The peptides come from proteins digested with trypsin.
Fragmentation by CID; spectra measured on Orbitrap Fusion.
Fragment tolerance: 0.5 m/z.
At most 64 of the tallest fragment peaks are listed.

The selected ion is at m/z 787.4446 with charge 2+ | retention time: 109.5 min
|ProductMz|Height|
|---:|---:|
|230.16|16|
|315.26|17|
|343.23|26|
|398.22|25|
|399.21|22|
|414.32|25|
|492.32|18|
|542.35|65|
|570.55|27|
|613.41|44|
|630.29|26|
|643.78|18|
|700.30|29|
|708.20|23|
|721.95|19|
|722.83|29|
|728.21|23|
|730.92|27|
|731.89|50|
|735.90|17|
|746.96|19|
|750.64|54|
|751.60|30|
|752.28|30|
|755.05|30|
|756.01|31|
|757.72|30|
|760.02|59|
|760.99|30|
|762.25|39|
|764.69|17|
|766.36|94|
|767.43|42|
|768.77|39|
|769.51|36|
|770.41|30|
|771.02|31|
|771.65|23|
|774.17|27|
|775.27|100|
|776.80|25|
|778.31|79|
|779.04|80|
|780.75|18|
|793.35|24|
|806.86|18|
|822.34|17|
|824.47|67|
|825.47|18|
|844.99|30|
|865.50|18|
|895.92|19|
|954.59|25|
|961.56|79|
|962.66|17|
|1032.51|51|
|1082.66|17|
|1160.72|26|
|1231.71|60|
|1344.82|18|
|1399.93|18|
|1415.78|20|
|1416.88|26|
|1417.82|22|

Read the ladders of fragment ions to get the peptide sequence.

Since the precursor at m/z 787.4446 has charge 2+, its neutral mass is 1572.875 Da.

Starting from water plus a proton (19.018), the y series reads from the C-terminus:
y ion 492.32: +473.30 = a gap, left open
y ion 767.43: +275.11 = a mass that would fit C(+57.02) + D, or F + Q, or M(+15.99) + Q
y ion 824.47: +57.04 = G
y ion 961.56: +137.09 = H
y ion 1032.51: +70.95 = A
y ion 1160.72: +128.21 = Q
y ion 1231.71: +70.99 = A
Step from the last y ion to MH+: 342.17 = L/I with the terminal +229.16

From a start of one proton (1.007), the b ions read from the N-terminal end:
b1 343.23: +342.22 = L/I with the terminal +229.16
b2 414.32: +71.09 = A
b3 542.35: +128.03 = Q
b4 613.41: +71.06 = A
b5 750.64: +137.23 = H
b7 954.59: +203.95 = a mass that would fit F + G, or G + M(+15.99)
b8 1082.66: +128.07 = Q
b ion 1399.93: +317.27 = a mass that would fit M + W
What is left from the last b ion to MH+ less water: 155.94 = R

From b 954.59, y 767.43 and the neutral mass: 147.13 = F

What the steps support is (+229.16)-LAQAHGFQ[317.27 Da]R; they leave the rest open. L is written for L/I.

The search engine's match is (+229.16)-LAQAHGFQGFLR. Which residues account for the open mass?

317.27 Da is GFL, whose residues add up to 317.174.
The whole peptide comes to 1572.873 Da, against 1572.875 measured.

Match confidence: very strong
Interpreted peaks: 961.56 (y8), 778.31 (p-H2O++), 824.47 (y7), 542.35 (b3), 1231.71 (y11), 750.64 (b5), 1032.51 (y9), 613.41 (b4), 767.43 (y6), 751.60 (b5 13C), 570.55 (b9++), 1160.72 (y10), 343.23 (b1), 954.59 (b7), 414.32 (b2), 492.32 (y4), 825.47 (y7 13C), 1399.93 (b11), 962.66 (y8 13C), 1082.66 (b8), 315.26 (a1)